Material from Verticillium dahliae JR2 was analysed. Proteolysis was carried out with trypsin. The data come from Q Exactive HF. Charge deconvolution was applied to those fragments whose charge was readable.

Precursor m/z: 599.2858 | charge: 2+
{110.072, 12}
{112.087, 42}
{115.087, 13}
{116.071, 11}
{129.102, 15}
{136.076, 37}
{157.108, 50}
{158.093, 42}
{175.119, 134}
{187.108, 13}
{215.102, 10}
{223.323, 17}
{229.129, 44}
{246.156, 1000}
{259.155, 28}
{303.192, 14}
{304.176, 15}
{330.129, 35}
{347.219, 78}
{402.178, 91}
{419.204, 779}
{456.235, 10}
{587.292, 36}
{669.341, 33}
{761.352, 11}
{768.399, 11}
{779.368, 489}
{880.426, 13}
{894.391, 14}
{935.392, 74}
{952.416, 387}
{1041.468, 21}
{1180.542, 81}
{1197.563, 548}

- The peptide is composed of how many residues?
  Its length is 10 residues.

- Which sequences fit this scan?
  RFDPAYSDAR [99%]

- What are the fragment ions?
  175.119 = y1; 246.156 = y2; 779.368 = y7; 894.391 = y8; 1041.468 = y9; 304.176 = b2; 419.204 = b3; 587.292 = b5; 952.416 = b8; 157.108 = y1-H2O; 158.093 = y1-NH3; 229.129 = y2-NH3; 761.352 = y7-H2O; 402.178 = b3-NH3; 935.392 = b8-NH3; 1197.563 = parent; 112.087 = imm. R-NH3; 136.076 = imm. Y

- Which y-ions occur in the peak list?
  y1, y2, y7, y8 and y9.

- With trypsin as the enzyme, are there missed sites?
  The enzyme failed to cut after R1, giving a count of 1.

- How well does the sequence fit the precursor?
  The calculated m/z is 599.2860, so the error is -0.3 ppm.